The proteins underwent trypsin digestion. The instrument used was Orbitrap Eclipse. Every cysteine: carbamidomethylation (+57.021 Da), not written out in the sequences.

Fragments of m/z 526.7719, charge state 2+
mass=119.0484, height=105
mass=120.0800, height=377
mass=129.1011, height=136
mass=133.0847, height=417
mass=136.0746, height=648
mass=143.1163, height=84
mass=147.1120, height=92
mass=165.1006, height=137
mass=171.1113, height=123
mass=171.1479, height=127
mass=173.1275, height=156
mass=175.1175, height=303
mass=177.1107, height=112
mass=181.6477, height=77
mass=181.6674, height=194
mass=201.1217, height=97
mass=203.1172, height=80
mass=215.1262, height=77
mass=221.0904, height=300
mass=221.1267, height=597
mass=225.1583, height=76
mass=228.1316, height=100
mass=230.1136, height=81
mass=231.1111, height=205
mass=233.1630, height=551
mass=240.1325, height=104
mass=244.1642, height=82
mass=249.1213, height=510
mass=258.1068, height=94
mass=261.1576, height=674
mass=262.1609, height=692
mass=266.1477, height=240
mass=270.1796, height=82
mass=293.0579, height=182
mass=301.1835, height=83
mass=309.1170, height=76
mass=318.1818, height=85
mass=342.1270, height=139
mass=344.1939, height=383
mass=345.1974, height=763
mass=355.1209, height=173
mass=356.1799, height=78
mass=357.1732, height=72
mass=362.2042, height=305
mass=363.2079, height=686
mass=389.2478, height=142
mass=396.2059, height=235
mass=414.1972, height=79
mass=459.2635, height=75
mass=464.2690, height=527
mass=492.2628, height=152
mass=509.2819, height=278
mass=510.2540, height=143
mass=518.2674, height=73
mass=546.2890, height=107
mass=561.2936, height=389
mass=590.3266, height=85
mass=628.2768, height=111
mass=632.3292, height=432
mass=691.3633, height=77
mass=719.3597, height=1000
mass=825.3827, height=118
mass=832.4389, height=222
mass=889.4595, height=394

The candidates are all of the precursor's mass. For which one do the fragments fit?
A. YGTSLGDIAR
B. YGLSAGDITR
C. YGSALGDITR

Final answer: B, YGLSAGDITR.

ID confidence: 99%
Ion assignments: 719.3597 (y7); 136.0746 (immonium Y); 632.3292 (y6); 889.4595 (y9); 561.2936 (y5); 175.1175 (y1); 221.0904 (b2); 832.4389 (y8); 389.2478 (y3); 357.1732 (internal AGDI)